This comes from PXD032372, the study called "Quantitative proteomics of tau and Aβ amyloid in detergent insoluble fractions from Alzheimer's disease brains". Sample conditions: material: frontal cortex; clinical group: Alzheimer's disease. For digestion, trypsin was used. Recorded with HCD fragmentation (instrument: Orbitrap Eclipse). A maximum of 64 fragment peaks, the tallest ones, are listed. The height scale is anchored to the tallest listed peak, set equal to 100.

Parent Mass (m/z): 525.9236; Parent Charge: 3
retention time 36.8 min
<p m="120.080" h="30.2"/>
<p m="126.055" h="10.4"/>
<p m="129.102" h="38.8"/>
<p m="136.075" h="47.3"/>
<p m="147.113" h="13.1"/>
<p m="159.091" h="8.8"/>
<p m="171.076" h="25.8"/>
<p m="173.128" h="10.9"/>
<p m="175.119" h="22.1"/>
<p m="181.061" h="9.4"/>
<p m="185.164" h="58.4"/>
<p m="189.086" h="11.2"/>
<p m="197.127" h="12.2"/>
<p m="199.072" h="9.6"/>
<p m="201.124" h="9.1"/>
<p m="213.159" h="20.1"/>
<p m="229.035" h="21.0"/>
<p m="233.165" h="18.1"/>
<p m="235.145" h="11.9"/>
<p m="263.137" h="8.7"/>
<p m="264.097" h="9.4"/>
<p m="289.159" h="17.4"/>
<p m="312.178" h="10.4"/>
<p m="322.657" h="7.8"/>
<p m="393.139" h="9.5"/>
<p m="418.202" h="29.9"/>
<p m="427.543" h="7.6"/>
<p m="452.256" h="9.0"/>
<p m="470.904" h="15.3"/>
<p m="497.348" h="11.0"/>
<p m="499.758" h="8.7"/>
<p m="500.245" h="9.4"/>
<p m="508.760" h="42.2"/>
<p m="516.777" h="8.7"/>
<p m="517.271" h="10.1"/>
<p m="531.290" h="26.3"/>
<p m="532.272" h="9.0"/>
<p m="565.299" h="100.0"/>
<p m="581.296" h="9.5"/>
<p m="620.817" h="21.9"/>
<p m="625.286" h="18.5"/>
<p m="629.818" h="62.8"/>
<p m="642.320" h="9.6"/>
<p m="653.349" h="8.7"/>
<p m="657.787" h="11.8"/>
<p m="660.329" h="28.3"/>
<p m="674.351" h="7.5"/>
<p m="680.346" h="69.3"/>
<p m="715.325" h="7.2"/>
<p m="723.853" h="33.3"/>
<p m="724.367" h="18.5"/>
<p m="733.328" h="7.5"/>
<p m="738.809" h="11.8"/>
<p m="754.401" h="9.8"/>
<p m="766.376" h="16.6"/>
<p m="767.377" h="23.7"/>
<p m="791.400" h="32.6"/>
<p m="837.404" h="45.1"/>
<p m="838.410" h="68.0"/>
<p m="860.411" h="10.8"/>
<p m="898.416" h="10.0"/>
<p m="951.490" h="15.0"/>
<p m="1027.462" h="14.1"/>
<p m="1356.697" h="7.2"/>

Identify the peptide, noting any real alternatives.
ESTELRAEEIENR - 0.99

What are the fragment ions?
y1 = 175.119; a2 = 189.086; b2-H2O = 199.072; y2 = 289.159; y3 = 418.202; y8-H2O 2+ = 499.758; y8-NH3 2+ = 500.245; y8 2+ = 508.760; y4 = 531.290; y9 2+ = 565.299; y10-H2O 2+ = 620.817; y10 2+ = 629.818; y5-H2O = 642.320; y5 = 660.329; y11 2+ = 680.346; y12 2+ = 723.853; y7 = 860.411; b8-H2O = 898.416; b9-H2O = 1027.462

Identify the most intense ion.
m/z 565.299 is labelled y9 2+, which refers to the last 9 residues (LRAEEIENR), charge 2+.

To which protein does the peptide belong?
Liprin-alpha-2 (PPFIA2, O75334), residues 672 to 684.